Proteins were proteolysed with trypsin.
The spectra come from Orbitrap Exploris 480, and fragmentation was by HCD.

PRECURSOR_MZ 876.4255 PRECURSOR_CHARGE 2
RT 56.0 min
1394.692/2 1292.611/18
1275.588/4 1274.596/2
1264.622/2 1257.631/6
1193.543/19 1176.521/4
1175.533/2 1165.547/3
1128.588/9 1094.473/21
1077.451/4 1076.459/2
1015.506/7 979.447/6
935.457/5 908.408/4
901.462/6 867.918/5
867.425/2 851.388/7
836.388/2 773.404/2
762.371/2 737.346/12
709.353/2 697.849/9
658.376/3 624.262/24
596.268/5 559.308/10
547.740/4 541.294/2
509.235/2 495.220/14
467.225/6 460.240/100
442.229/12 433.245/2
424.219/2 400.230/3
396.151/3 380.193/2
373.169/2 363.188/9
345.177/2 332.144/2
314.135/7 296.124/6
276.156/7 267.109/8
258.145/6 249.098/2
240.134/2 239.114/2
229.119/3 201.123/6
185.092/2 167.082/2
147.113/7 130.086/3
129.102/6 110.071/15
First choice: DLEHELNGADVVPSEK
Match probability: 0.99
Alternatives: none in contention
Modified residues: none; Molecular formula: C74H118N20O29; Calculated mass: 1750.8374 Da; Cleavages seen: 14 of 15; Precursor neutral mass: 1750.836 Da; Order not fixed by the main ion series: D1-L2
Identified fragments:
ion	m/z
y1+	147.113
y2+	276.156
y3+	363.188
y4+	460.240
y5+	559.308
y6+	658.376
y7+	773.404
y9+	901.462
y10+	1015.506
y11+	1128.588
y12+	1257.631
y13+	1394.692
y13++	697.849
y14++	762.371
b2+	229.119
b4+	495.220
b5+	624.262
b6+	737.346
b7+	851.388
b8+	908.408
b9+	979.447
b10+	1094.473
b10++	547.740
b11+	1193.543
b12+	1292.611
y1-H2O+	129.102
y1-NH3+	130.086
y2-H2O+	258.145
y3-H2O+	345.177
y4-H2O+	442.229
y5-H2O+	541.294
b10-H2O+	1076.459
b10-NH3+	1077.451
b11-H2O+	1175.533
b11-NH3+	1176.521
b12-H2O+	1274.596
b12-NH3+	1275.588
a2+	201.123
a4+	467.225
a5+	596.268
a6+	709.353
a11+	1165.547
a12+	1264.622
parent-H2O++	867.425
parent-NH3++	867.918
internal PS-H2O	167.082
internal PS	185.092
internal EH-CO	239.114
internal EH-H2O	249.098
internal EH	267.109
internal PSE-H2O	296.124
internal PSE	314.135
internal LEH	380.193
internal EHE	396.151
internal LEHE	509.235
Imm-H	110.071